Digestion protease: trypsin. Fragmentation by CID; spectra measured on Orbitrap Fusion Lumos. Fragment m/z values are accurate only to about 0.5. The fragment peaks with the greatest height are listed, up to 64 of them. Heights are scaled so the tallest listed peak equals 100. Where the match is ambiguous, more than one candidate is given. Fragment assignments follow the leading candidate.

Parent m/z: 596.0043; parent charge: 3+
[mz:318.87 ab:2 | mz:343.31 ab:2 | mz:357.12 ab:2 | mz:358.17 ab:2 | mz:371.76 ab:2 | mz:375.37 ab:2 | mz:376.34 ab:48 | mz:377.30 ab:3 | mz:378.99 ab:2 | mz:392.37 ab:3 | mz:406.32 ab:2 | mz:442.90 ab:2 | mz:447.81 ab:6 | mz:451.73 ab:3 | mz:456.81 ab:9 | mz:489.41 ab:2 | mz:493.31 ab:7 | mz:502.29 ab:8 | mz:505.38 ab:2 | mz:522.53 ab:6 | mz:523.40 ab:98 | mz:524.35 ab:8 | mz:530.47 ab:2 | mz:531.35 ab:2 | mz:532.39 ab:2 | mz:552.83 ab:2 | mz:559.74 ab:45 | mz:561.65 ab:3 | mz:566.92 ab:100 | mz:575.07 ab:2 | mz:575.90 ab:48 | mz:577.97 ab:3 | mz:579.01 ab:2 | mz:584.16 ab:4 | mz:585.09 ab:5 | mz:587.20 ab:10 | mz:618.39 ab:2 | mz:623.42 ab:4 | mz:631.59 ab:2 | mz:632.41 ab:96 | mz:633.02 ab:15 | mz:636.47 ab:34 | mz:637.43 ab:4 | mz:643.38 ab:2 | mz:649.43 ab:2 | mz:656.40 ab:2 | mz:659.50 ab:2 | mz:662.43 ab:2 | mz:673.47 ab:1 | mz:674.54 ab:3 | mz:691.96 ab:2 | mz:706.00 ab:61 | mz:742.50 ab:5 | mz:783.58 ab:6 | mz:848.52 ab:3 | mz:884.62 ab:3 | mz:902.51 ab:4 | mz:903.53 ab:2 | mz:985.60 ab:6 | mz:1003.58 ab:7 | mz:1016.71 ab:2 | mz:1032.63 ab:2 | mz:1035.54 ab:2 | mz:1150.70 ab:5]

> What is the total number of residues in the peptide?
11 residues long.

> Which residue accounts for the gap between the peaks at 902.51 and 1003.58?
Difference 101.07, in line with threonine (T) (residue mass 101.05).

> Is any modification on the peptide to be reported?
Yes. Modification(s): a TMT 6/10/11-plex tag on the N-terminus, carbamidomethylation on C6 and a TMT 6/10/11-plex tag on K11.

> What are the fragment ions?
- 376.34: y(1) +K[TMT6plex]
- 523.40: y(2) +F
- 636.47: y(3) +L
- 783.58: y(4) +F
- 392.37: y(4)++
- 884.62: y(5) +T
- 742.50: b(5)
- 371.76: b(5)++
- 902.51: b(6) +C[Carbamidomethyl]
- 451.73: b(6)++
- 1003.58: b(7) +T
- 502.29: b(7)++
- 1150.70: b(8) +F
- 575.90: b(8)++
- 632.41: b(9)++ +L
- 706.00: b(10)++ +F
- 985.60: b(7)-H2O
- 493.31: b(7)-H2O++
- 566.92: b(8)-H2O++
- 623.42: b(9)-H2O++
- 377.30: y(1) isotope
- 524.35: y(2) isotope
- 637.43: y(3) isotope
- 903.53: b(6) isotope

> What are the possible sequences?
  [TMT6plex]-AVDQVC[Carbamidomethyl]TFLFK[TMT6plex] | 0.99

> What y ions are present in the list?
y1, y2, y3, y4 and y5.

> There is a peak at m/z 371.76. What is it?
m/z: 371.76 | Ion: b(5)++ | Description: the first 5 residues (AVDQV), charge 2+